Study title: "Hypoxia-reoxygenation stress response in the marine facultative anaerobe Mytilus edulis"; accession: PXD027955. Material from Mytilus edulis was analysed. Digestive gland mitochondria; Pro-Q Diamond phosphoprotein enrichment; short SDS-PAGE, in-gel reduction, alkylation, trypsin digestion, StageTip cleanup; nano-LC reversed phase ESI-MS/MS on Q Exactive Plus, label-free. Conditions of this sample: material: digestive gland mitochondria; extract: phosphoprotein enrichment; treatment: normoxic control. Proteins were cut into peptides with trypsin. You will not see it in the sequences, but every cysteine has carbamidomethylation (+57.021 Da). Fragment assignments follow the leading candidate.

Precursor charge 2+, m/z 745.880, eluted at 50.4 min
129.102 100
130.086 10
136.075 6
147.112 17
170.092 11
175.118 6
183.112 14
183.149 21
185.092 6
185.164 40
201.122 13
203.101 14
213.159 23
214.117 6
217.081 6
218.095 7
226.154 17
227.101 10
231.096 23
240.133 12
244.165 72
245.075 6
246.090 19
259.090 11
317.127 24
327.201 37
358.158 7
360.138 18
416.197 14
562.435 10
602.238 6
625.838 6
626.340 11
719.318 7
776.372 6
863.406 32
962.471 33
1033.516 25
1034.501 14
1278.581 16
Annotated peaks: 129.10 [y1-H2O]; 130.09 [y1-NH3]; 147.11 [y1]; 185.16 [a2]; 213.16 [b2]; 214.12 [int VN]; 218.10 [int NM-CO]; 226.15 [y2-H2O]; 244.17 [y2]; 246.09 [int NM]; 317.13 [int NMA]; 327.20 [b3]; 416.20 [int VNMA]; 776.37 [y7]; 863.41 [y8]; 962.47 [y9]; 1033.52 [y10]; 1278.58 [y12]
Matches:
1) IVNMAVSTQTSDPK (firm, 99%)
PTMs: none; Molecular formula: C62H107N17O23S; Monoisotopic mass: 1489.7446 Da; Explained intensity: 68%; Backbone bonds with an ion: 8 of 13; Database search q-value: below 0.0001; From protein: Innexin (inx, A0A8S3PTP2); Precursor neutral mass: 1489.745 Da; Order taken from the database: I1-V2, T8-D12